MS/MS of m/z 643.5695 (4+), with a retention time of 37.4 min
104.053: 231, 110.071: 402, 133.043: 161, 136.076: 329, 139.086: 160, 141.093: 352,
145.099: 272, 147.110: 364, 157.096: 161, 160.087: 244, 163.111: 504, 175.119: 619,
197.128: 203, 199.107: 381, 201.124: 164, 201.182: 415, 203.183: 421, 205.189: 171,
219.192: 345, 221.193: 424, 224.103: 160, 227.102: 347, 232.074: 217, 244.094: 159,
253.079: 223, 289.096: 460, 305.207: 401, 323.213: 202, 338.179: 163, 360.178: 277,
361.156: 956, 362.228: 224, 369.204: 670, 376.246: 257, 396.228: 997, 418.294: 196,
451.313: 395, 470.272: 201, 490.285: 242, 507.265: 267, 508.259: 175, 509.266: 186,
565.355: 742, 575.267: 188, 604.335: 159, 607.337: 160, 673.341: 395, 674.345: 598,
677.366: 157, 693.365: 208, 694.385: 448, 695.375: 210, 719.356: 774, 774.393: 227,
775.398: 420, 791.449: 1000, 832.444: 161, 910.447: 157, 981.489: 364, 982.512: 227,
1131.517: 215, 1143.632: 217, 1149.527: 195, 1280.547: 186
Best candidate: [+304.2054]-GQNDIDDSMIC[+57.0215]AGVPEGGK[+304.2054] (0.99)
Mods: an iTRAQ 8-plex tag on the N-terminus, carbamidomethylation on C11 and an iTRAQ 8-plex tag on K19
Calculated monoisotopic mass: 2570.2566 Da
Precursor mass error: -3.0 ppm
Explained intensity: 32%
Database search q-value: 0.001
Termini: one end was not made by the enzyme
Order not shown by the fragments: D6-S8, I10-V14
Peak annotations:
104.053: 231 "immonium M", 110.071: 402 "?", 133.043: 161 "immonium C(cam)", 136.076: 329 "?", 139.086: 160 "?", 141.093: 352 "?",
145.099: 272 "?", 147.110: 364 "?", 157.096: 161 "?", 160.087: 244 "?", 163.111: 504 "?", 175.119: 619 "?",
197.128: 203 "?", 199.107: 381 "?", 201.124: 164 "?", 201.182: 415 "?", 203.183: 421 "?", 205.189: 171 "?",
219.192: 345 "?", 221.193: 424 "?", 224.103: 160 "?", 227.102: 347 "?", 232.074: 217 "?", 244.094: 159 "?",
253.079: 223 "?", 289.096: 460 "int(C[+57.0215]AG)", 305.207: 401 "?", 323.213: 202 "?", 338.179: 163 "?", 360.178: 277 "?",
361.156: 956 "?", 362.228: 224 "b1", 369.204: 670 "?", 376.246: 257 "?", 396.228: 997 "y5(2+)", 418.294: 196 "?",
451.313: 395 "y1", 470.272: 201 "?", 490.285: 242 "b2", 507.265: 267 "?", 508.259: 175 "?", 509.266: 186 "?",
565.355: 742 "y3", 575.267: 188 "?", 604.335: 159 "b3", 607.337: 160 "?", 673.341: 395 "?", 674.345: 598 "?",
677.366: 157 "y4-NH3", 693.365: 208 "?", 694.385: 448 "y4", 695.375: 210 "?", 719.356: 774 "b4", 774.393: 227 "?",
775.398: 420 "?", 791.449: 1000 "y5", 832.444: 161 "b5", 910.447: 157 "?", 981.489: 364 "?", 982.512: 227 "?",
1131.517: 215 "b8-H2O", 1143.632: 217 "?", 1149.527: 195 "b8", 1280.547: 186 "b9"

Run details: Origin (species): Penaeus vannamei. Sample conditions: material: hepatopancreas; treatment: white spot syndrome virus infection; time: 12 h post infection. The sample was digested using trypsin. Which instrument? Q Exactive HF.